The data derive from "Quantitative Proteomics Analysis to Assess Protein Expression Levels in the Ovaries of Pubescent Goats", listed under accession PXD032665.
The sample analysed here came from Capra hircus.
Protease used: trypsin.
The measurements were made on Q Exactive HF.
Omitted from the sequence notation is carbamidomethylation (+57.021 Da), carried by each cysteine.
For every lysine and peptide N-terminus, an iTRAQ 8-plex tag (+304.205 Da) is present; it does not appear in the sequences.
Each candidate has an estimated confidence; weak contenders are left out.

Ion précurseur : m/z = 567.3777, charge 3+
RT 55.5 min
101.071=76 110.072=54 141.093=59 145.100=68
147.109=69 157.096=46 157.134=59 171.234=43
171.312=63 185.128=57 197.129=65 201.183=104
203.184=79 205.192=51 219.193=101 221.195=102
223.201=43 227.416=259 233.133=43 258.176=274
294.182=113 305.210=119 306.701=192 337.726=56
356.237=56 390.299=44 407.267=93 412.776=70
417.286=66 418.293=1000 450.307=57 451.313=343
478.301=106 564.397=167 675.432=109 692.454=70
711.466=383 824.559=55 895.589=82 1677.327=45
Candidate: LPPVLAIQLK
ID confidence: very high
Modified residues: only the fixed ones
Elemental formula: C67[13C]14H142N18[15N]2O18
Theoretical neutral mass: 1699.1221 Da
Precursor error: -6.4 ppm
Explained intensity: 53%
Bond coverage: 6 of 9
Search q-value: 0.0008
Order not fixed by the main ion series: P2-V4, L5-A6
What each peak is:
- b1+, 418.293
- b4+, 711.466
- y1+, 451.313
- y2+, 564.397
- cleaved tag, 305.210
- y3-NH3+, 675.432
- internal PPVLA, 478.301
- b6+, 895.589
- Imm-Q, 101.071
- y3+, 692.454
- internal LA-CO, 157.134
- internal LA, 185.128
- a1+, 390.299